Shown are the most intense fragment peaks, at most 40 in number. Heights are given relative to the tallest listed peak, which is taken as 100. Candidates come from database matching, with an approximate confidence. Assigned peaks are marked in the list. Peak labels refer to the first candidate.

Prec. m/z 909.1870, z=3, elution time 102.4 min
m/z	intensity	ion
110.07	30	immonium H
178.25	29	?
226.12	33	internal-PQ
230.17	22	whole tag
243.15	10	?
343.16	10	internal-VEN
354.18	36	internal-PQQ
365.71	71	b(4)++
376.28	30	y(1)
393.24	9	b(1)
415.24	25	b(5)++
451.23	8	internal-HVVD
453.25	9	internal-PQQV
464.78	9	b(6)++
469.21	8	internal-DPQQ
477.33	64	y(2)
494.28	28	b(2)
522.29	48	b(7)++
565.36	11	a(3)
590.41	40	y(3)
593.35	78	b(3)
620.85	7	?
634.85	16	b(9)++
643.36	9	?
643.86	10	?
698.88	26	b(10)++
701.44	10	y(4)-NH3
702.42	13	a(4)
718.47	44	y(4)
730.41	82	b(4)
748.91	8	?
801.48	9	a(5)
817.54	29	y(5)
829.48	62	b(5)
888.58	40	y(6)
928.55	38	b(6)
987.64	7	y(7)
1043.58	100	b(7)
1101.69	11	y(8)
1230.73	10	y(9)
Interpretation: (+229.16)-YTVHVVDPQQVENVAVQITK(+229.16) [0.99]
Formula: C117[13C]8H203N29[15N]2O36; Theoretical neutral mass: 2724.5216 Da; Precursor mass error: +6.4 ppm; Intensity explained: 94%; Bond coverage: 18 of 19; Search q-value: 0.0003; Protein match: Cell division protein FtsX (Dhaf_4741, B8FYY4); Position in protein: 125-144; Taxon: Desulfitobacterium hafniense; Measured neutral mass: 2724.539 Da; Order not fixed by the main ion series: P8-Q9

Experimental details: The origin of the sample is Desulfitobacterium hafniense DCB-2. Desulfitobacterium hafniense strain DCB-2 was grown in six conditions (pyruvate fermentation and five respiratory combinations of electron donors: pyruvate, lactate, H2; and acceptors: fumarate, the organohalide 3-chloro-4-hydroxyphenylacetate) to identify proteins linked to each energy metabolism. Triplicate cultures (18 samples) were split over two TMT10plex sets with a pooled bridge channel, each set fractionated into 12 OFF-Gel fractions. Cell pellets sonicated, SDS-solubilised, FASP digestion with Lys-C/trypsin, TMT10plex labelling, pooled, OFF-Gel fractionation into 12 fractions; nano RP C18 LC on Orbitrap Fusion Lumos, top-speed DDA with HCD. Sample details: strain: DCB-2; material: cells; extract: OFF-Gel peptide fraction; fraction: 05. Digested with trypsin. Fragmentation: HCD; instrument: Orbitrap Fusion Lumos.